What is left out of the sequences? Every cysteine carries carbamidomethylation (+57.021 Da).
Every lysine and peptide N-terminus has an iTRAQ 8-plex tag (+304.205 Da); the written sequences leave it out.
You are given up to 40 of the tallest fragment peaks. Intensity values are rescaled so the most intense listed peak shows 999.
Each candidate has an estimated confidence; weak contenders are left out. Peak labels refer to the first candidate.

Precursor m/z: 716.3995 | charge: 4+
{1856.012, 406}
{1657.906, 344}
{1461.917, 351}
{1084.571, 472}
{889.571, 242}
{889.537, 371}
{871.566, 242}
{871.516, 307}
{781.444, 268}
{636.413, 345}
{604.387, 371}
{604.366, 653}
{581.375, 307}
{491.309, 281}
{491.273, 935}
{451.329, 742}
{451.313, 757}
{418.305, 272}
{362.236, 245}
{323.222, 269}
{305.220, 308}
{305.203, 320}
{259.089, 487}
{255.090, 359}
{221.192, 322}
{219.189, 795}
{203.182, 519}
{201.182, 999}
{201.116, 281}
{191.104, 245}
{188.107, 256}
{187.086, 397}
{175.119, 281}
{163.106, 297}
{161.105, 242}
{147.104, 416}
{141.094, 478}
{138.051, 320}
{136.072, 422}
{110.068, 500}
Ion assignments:
451.313 y1 +K
636.413 y3 +AN
362.236 b1 +G
491.273 b2 +E
604.366 b3 +I
889.537 b6 +LTA
1657.906 b13
1856.012 b15 +PT
871.516 b6-H2O
Assignment: GEILTALAQFGHDPTLEEANK
Assignment confidence: 90%
Elemental formula: C113[13C]14H204N32[15N]2O40 | Error: +10.6 ppm | Bond coverage: 8 of 20 | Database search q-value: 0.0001 | Source protein: Aminopeptidase (Ahy_A08g038721, A0A445BU74) | Protein's organism: Arachis hypogaea | Neutral mass: 2861.569 Da

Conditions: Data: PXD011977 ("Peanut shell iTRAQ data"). Sample from Arachis hypogaea. Sample conditions: run type: fraction series; material: shell; extract: high-pH reversed-phase peptide fraction; itraq channels: mixed treatment conditions. Enzyme used for proteolysis: trypsin. Acquisition was done on TripleTOF 5600.